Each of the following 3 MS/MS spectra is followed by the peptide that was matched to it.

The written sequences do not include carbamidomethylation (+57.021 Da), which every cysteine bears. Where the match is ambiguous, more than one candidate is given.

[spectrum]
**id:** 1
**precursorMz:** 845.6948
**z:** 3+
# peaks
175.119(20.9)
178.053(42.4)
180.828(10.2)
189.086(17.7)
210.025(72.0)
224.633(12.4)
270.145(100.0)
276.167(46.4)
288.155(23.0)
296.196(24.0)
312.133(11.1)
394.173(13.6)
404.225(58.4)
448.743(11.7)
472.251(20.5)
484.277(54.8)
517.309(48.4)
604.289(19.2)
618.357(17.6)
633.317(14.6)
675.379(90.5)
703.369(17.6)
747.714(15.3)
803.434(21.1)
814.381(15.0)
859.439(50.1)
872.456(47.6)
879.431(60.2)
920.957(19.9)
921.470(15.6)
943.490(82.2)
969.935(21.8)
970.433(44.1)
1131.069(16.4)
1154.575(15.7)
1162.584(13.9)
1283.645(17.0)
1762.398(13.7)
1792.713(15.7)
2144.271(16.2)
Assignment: STVLT(+79.97)PMFVET(+79.97)QAS(+79.97)QGTLQTR, probability 0.98
Precursor error: +2.3 ppm; Cleavages seen: 10 of 20; Measured neutral mass: 2534.063 Da
Marked peaks: b3-H2O (270.145); y6 (675.379); y9-H3PO4 (943.490); y3 (404.225); b5-H3PO4 (484.277); b8-H3PO4 (859.439); y4 (517.309); y8-H3PO4 (872.456); y2 (276.167); y8 (970.433); b3 (288.155); y7 (803.434); y1 (175.119); y9-H3PO4++ (472.251); b2 (189.086); y5 (618.357); y14-H3PO4++ (814.381); int. VLT(+79.97) (394.173)

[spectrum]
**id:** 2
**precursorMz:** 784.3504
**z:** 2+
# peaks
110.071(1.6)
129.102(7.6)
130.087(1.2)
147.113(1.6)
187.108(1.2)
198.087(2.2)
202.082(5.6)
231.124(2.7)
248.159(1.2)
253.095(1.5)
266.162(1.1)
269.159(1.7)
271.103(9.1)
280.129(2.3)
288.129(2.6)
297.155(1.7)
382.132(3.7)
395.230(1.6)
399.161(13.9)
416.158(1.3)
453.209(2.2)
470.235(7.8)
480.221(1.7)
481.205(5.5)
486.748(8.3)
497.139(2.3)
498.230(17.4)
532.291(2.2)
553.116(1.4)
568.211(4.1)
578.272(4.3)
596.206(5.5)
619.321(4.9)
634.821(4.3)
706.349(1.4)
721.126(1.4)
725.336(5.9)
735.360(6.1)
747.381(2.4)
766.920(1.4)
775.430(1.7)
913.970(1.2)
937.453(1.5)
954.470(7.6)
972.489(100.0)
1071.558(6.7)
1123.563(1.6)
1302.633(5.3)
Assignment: SNS(+79.97)QVPQQSHFTK, probability 0.98
Precursor error: +2.2 ppm; Cleavages seen: 9 of 12; Measured neutral mass: 1566.686 Da
Marked peaks: y8 (972.489); b5-H3PO4 (498.230); b4-H3PO4 (399.161); b3-H3PO4 (271.103); y8++ (486.748); y1-H2O (129.102); y8-H2O (954.470); y9 (1071.558); parent-H3PO4++ (735.360); int. PQQSHF (725.336); b2 (202.082); b5 (596.206); y5 (619.321); y11-H3PO4++ (634.821); int. PQQSH (578.272); a5 (568.211); y6 (747.381); b4 (497.139); y4 (532.291); y1 (147.113); y3 (395.230); immonium H (110.071); y1-NH3 (130.087); y2 (248.159)

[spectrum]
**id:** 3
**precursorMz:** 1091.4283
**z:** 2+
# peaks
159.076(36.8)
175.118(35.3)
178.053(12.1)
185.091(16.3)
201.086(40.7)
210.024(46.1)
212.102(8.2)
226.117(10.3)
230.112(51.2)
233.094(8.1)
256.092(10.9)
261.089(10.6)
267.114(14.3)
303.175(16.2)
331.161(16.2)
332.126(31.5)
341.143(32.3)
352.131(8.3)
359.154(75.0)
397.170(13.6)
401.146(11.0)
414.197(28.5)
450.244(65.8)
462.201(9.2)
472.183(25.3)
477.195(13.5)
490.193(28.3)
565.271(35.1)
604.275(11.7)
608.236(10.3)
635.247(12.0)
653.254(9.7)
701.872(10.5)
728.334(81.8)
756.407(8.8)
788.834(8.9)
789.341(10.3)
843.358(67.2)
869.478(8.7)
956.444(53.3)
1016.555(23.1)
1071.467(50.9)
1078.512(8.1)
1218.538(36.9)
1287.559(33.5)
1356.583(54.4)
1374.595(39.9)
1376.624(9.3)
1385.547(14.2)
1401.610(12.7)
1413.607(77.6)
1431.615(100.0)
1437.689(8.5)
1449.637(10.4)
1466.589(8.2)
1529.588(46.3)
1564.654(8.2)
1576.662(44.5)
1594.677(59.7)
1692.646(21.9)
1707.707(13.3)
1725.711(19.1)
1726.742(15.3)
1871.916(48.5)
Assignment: SAAEMYGSS(+79.97)FDLDYDFQR, probability 0.98
Precursor error: +1.0 ppm; Cleavages seen: 15 of 17; Measured neutral mass: 2180.842 Da
Marked peaks: y12-H3PO4 (1431.615); y5 (728.334); b4 (359.154); y6 (843.358); y3 (450.244); y13-H3PO4 (1594.677); y7 (956.444); b3 (230.112); y8 (1071.467); y12 (1529.588); int. AE (201.086); y11-H3PO4 (1374.595); y9 (1218.538); b2 (159.076); y1 (175.118); y4 (565.271); y10-H3PO4 (1287.559); b4-H2O (341.143); int. AEM (332.126); b5 (490.193); b5-H2O (472.183); y13 (1692.646); y14-H3PO4 (1725.711); a4 (331.161); y2 (303.175); y14-H3PO4 iso1 (1726.742); y10 (1385.547); b6-H2O (635.247); int. EM (261.089); b6 (653.254); a5 (462.201); int. MYG (352.131); b3-H2O (212.102); int. EM-CO (233.094)

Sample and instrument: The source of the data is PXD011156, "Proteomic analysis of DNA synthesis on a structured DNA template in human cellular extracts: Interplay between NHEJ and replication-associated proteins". The biological material was derived from Homo sapiens. DNA template-bound proteins from human cell extracts precipitated in methanol/ammonium acetate, reduced, alkylated, trypsin-digested; nanoLC-MS/MS on EASY-nLC 1000 with Q Exactive Plus.